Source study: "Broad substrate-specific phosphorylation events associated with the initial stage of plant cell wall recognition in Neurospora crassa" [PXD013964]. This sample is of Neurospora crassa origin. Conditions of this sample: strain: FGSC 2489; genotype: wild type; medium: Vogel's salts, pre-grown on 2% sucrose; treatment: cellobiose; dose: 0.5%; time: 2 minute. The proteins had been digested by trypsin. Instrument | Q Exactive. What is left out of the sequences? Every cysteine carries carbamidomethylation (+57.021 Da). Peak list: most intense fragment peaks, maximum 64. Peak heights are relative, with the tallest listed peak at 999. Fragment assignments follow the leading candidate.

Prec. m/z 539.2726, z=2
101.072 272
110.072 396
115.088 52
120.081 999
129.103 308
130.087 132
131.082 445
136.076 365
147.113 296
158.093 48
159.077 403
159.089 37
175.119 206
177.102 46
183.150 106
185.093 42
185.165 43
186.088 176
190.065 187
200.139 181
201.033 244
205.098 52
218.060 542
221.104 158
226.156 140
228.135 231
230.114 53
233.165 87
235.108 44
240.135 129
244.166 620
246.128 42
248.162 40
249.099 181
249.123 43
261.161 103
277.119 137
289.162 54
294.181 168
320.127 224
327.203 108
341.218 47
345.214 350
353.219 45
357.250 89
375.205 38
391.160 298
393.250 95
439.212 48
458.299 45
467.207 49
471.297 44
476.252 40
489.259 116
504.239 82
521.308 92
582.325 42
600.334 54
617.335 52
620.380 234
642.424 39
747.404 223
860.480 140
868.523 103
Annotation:
m/z 120.081: F immonium
m/z 129.103: y1-H2O
m/z 130.087: y1-NH3
m/z 147.113: y1
m/z 190.065: a2
m/z 218.060: b2
m/z 226.156: y2-H2O
m/z 244.166: y2
m/z 357.250: y3
m/z 391.160: FEN internal
m/z 471.297: y4
m/z 582.325: y5-H2O
m/z 600.334: y5
m/z 747.404: y6
Best match: GCLFENLPK
Estimated confidence: near certain, 99%
Other possibilities: nothing close
Mods: only the fixed ones | Formula: C48H76N12O14S | Mass error: -1.7 ppm | Explained intensity: 38% | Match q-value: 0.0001 | Observed mass: 1076.531 Da